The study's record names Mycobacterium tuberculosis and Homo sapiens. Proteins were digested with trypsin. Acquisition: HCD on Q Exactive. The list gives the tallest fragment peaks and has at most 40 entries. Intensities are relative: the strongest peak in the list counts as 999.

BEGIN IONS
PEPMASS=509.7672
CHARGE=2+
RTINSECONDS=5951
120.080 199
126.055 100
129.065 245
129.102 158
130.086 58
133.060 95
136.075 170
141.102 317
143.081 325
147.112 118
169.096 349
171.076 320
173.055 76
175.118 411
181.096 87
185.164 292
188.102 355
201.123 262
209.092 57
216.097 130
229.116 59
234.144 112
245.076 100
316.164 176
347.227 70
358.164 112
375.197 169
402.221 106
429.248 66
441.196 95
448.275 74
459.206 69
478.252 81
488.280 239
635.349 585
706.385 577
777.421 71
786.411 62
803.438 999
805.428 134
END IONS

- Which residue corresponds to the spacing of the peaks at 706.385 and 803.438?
  Subtraction gives 97.053, which matches the residue mass of proline (P) (97.053).

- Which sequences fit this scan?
  NTPAFLAER, 0.99

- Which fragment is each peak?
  {"immonium F": 120.080, "internal-PA-CO": 141.102, "internal-PA": 169.096, "y1+": 175.118, "a2+": 188.102, "b2+": 216.097, "internal-PAF": 316.164, "y3+": 375.197, "y7++": 402.221, "internal-PAFL": 429.248, "y4+": 488.280, "y5+": 635.349, "y6+": 706.385, "y7-NH3+": 786.411, "y7+": 803.438}

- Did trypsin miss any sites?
  No missed cleavages.

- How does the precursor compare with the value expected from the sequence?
  Theoretical m/z 509.7694; mass error -4.4 ppm.

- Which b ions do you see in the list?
  b2.

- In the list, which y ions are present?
  y1, y3, y4, y5, y6 and y7.